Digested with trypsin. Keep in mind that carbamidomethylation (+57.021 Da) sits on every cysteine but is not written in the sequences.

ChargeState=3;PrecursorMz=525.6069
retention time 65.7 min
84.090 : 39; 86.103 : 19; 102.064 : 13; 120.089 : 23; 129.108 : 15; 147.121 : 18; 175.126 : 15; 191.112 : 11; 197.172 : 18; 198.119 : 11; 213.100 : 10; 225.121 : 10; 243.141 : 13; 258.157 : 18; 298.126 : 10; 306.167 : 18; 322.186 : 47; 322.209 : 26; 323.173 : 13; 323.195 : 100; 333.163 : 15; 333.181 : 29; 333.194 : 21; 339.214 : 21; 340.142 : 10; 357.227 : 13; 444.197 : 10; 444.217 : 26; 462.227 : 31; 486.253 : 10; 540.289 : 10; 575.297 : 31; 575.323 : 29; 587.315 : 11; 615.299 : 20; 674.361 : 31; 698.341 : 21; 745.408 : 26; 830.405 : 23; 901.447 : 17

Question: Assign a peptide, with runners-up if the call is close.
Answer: {"KIDEETNAVLEGEK": "99%"}

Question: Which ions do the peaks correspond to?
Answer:
333.18 y3+
462.23 y4+
575.30 y5+
674.36 y6+
745.41 y7+
486.25 b4+
615.30 b5+
830.41 b7+
444.22 y4-H2O+
698.34 b6-H2O+

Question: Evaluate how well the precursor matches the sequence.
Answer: Calc. m/z 525.6018, error +9.7 ppm.